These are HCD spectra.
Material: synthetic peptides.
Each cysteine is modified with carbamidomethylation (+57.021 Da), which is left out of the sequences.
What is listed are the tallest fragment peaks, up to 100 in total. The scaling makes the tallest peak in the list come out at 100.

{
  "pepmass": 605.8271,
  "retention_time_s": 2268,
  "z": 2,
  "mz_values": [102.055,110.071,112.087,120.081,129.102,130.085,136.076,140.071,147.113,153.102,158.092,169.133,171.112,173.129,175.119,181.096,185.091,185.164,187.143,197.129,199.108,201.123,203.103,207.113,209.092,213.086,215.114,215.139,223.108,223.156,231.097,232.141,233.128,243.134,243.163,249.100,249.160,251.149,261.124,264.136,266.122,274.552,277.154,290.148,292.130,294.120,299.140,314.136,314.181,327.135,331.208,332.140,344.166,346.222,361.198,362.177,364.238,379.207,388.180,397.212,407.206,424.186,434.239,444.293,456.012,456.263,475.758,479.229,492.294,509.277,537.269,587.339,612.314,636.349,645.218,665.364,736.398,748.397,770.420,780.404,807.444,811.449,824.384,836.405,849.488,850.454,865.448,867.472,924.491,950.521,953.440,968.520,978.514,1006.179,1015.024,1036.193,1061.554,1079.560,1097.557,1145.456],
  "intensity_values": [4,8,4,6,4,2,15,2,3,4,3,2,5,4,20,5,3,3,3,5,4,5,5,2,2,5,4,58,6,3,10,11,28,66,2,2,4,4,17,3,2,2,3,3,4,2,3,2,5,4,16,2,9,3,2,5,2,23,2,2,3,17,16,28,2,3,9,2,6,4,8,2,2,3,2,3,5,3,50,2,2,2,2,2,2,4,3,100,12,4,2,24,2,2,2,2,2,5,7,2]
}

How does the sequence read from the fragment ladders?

The neutral mass is 1209.640 Da for the 2+ precursor at m/z 605.8271.

From the C-terminus, the y series, with water plus one proton (19.018) as its origin:
y1 175.119: +156.101 = R
y2 232.141: +57.022 = G
y3 331.208: +99.067 = V
y4 444.293: +113.085 = L/I
y6 770.420: +326.127 = possibly Y + Y
y7 867.472: +97.052 = P
y8 968.520: +101.048 = T
y9 1097.557: +129.037 = E
Gap from the last y ion to MH+: 113.09 = L/I

Putting the steps together: LETP<326.127>LVGR. This is not a full sequence. L is written for L/I.

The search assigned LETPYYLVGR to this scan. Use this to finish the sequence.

326.127 = YY (calculated 326.127)
Peptide mass: 1209.639 Da (calculated).

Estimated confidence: 0.99
Peak annotations: 102.055 (Imm-E) | 112.087 (Imm-R-NH3) | 136.076 (Imm-Y) | 158.092 (y1-NH3) | 171.112 (TP-CO internal) | 175.119 (y1) | 181.096 (TP-H2O internal) | 199.108 (TP internal) | 203.103 (ET-CO internal) | 213.086 (ET-H2O internal) | 215.114 (y2-NH3) | 215.139 (a2) | 231.097 (ET internal) | 232.141 (y2) | 233.128 (PY-CO internal) | 243.134 (b2) | 249.160 (YL-CO internal) | 261.124 (PY internal) | 277.154 (YL internal) | 299.140 (YY-CO internal) | 314.181 (y3-NH3) | 327.135 (YY internal) | 331.208 (y3) | 424.186 (PYY internal) | 434.239 (y7 2+) | 444.293 (y4) | 475.758 (y8-H2O 2+) | 537.269 (PYYL internal) | 770.420 (y6) | 867.472 (y7) | 968.520 (y8) | 1079.560 (y9-H2O) | 1097.557 (y9)